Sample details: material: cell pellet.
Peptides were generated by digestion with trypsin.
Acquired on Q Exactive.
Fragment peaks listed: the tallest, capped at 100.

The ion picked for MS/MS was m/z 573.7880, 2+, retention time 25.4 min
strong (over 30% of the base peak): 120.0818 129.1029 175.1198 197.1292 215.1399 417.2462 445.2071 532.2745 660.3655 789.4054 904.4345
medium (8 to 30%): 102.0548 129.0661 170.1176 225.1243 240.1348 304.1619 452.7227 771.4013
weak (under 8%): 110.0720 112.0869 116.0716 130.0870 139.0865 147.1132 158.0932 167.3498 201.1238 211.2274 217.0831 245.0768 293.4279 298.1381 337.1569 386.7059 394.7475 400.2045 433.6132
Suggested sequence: EIDEKDIER, 0.99
Modifications: none
Chemical formula: C47H79N13O20
Precursor error: +4.4 ppm
Bonds covered: 7 of 8
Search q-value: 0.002
Peaks accounted for:
904.43 → y7
215.14 → a2
532.27 → y4
417.25 → y3
175.12 → y1
660.37 → y5
789.41 → y6
102.05 → a1
771.40 → y6-H2O
225.12 → b2-H2O
452.72 → y7++
304.16 → y2
158.09 → y1-NH3
112.09 → R-NH3 immonium
217.08 → internal-DE-CO
245.08 → internal-DE